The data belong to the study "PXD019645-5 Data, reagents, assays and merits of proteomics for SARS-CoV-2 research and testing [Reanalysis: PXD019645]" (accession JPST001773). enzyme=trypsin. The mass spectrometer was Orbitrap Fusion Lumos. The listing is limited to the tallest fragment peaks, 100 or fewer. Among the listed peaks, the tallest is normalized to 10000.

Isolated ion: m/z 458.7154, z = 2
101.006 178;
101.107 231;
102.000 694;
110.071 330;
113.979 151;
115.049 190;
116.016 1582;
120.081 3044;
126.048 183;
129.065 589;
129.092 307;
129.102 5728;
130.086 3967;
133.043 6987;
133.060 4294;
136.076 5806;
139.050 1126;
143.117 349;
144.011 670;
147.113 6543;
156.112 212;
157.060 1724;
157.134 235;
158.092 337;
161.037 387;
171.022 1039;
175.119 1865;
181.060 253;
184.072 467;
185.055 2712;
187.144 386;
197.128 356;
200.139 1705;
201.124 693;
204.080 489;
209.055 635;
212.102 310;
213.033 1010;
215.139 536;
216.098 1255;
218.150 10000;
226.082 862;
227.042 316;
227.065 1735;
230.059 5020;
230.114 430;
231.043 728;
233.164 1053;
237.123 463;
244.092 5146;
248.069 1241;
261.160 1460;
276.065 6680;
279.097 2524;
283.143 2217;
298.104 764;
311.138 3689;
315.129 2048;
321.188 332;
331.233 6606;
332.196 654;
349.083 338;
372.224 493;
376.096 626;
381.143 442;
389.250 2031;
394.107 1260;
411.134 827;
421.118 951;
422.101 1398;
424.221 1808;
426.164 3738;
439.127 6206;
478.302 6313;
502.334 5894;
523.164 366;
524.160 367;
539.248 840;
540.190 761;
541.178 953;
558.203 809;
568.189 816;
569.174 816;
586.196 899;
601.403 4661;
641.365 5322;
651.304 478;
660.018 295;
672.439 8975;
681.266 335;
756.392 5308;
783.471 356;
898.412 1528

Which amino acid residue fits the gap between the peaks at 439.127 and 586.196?
Observed difference: 147.069. Matching residue: phenylalanine (F). Residue mass: 147.068.

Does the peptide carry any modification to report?
Yes. To report: carbamidomethylation on C1.

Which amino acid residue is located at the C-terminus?
Lysine, written K.

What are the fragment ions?
y1 147.113
y2 218.150
y3 331.233
y4 478.302
y5 641.365
y5++ 321.188
y6 756.392
b2 276.065
b3 439.127
b4 586.196
y1-H2O 129.102
y1-NH3 130.086
y2-H2O 200.139
y2-NH3 201.124
b3-H2O 421.118
b4-H2O 568.189
b5-H2O 681.266
a1 133.043
a2 248.069
a3 411.134
a4 558.203
int. FL-CO 233.164
int. FL 261.160
int. DY 279.097
int. YF-CO 283.143
int. YF 311.138
int. FLA 332.196
int. YFL 424.221
int. DYF 426.164
int. DYFL 539.248
immonium K 101.107
immonium F 120.081
immonium Y 136.076

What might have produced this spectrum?
C(+57.02)DYFLAK, probability 99%

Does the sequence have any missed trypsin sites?
Missed cleavages: none.